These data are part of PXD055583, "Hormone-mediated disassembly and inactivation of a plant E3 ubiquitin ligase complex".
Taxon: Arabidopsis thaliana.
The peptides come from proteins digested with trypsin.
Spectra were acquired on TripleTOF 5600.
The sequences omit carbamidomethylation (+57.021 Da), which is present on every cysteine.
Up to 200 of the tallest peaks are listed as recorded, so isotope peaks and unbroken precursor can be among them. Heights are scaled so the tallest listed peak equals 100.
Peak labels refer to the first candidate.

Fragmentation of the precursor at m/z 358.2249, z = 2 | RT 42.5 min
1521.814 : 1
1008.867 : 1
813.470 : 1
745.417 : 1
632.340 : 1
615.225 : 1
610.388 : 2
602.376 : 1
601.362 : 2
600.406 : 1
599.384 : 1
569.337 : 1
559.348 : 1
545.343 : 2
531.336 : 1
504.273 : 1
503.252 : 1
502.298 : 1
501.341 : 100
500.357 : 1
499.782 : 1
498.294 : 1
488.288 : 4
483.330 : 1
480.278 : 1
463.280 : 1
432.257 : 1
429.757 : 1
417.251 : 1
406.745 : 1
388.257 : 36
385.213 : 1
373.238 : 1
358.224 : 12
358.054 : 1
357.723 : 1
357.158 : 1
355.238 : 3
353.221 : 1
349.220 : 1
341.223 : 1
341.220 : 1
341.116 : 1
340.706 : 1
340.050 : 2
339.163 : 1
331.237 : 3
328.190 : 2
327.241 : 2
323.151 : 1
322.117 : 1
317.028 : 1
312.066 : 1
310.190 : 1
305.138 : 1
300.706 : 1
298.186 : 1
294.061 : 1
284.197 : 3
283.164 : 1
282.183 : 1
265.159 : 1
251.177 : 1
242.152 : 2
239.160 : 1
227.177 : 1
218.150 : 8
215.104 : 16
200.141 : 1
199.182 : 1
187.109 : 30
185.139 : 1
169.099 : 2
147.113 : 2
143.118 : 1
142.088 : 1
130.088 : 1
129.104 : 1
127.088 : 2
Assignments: 129.104 [y1-H2O] | 130.088 [y1-NH3] | 147.113 [y1] | 187.109 [a2] | 200.141 [y2-H2O] | 215.104 [b2] | 218.150 [y2] | 242.152 [int(GIA)] | 251.177 [y5²⁺] | 284.197 [int(IGI)] | 300.706 [y6²⁺] | 328.190 [b3] | 331.237 [y3] | 349.220 [precursor-H2O²⁺] | 355.238 [int(IGIA)] | 358.224 [precursor²⁺] | 385.213 [b4] | 388.257 [y4] | 480.278 [b5-H2O] | 498.294 [b5] | 501.341 [y5] | 569.337 [b6] | 600.406 [y6]
Peptide: DVIGIAK (0.98)
Error: +10.7 ppm | Share of listed intensity explained: 83% | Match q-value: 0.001 | Stretches of unproven order: none